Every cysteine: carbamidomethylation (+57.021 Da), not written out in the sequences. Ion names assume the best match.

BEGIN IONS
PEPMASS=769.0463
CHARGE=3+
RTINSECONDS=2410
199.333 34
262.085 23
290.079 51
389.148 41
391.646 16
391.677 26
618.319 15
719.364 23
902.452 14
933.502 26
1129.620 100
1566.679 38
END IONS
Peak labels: y5+ 618.319; y6+ 719.364; y8+ 933.502; y10+ 1129.620; y16++ 902.452; b2+ 290.079; b3+ 389.148; a2+ 262.085
Plausible peptides:
* CEVLCGQSNKPVTLTVEQSR | 90%
Mods: only the fixed ones
Chemical formula: C94H161N29O34S2
Intensity explained: 72%
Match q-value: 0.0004
Protein match: Transmembrane 9 superfamily member 4 (TM9SF4, A5D7E2)
Protein positions: 100-119
Protein's organism: Bos taurus
Precursor neutral mass: 2304.117 Da

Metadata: The material is from Bos taurus. Conditions of this sample: strain: TBL20 (BL20 infected with Theileria annulata Hissar); material: extracellular vesicles from culture supernatant; treatment: Theileria annulata infection; time: 12 hours conditioning; medium: RPMI with 20% EV-depleted fetal calf serum; extract: ultracentrifugation EV pellet, tryptic digest. Peptides were generated by digestion with trypsin. The instrument used was Q Exactive.